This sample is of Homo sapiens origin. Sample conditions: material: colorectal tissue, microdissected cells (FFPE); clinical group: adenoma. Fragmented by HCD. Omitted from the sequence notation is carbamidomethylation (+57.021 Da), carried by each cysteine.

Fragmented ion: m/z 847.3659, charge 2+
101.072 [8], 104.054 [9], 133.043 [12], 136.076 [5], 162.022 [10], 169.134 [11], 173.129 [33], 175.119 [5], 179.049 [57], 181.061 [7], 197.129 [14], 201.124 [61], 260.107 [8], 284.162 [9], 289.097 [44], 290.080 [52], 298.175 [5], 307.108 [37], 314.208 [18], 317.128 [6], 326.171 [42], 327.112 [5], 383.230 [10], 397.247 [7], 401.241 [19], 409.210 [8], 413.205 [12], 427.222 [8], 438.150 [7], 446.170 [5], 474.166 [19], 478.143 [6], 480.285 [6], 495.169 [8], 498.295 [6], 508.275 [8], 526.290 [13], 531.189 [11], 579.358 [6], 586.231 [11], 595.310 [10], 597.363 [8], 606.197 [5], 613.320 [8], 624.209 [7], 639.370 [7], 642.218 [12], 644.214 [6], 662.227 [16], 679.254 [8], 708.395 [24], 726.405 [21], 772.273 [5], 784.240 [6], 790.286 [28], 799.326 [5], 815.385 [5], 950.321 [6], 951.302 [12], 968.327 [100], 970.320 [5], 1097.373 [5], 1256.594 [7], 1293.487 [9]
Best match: TVLSPVEPSCEGMQC
Reliability: near certain, 99%
Modified residues: only the fixed ones
Theoretical neutral mass: 1692.7157 Da
Precursor error: +0.9 ppm
Intensity explained: 81%
Protein: IgGFc-binding protein (FCGBP, Q9Y6R7)
Residues: 435-449
Species: Homo sapiens
Observed mass: 1692.717 Da
Residues whose order the peaks leave open: T1-V2, P8-S9
Interpreted peaks: 179.049 y1 +C; 307.108 y2 +Q; 438.150 y3 +M; 495.169 y4 +G; 624.209 y5 +E; 784.240 y6 +C; 968.327 y8 +PS; 1097.373 y9 +E; 1293.487 y11 +PV; 201.124 b2 +TV; 314.208 b3 +L; 401.241 b4 +S; 498.295 b5 +P; 597.363 b6 +V; 726.405 b7 +E; 1256.594 b12; 289.097 y2-H2O; 290.080 y2-NH3; 478.143 y4-NH3; 606.197 y5-H2O; 950.321 y8-H2O; 951.302 y8-NH3; 383.230 b4-H2O; 480.285 b5-H2O; 579.358 b6-H2O; 708.395 b7-H2O; 173.129 a2; 169.134 int. PV-CO; 197.129 int. PV; 260.107 int. MQ; 284.162 int. SPV; 298.175 int. LSP; 317.128 int. GMQ; 326.171 int. PVE; 397.247 int. VLSP; 413.205 int. SPVE; 446.170 int. EGMQ; 474.166 int. EPSC; 531.189 int. PSCEG; 662.227 int. PSCEGM; 101.072 Imm-Q; 104.054 Imm-M; 133.043 Imm-C(cam)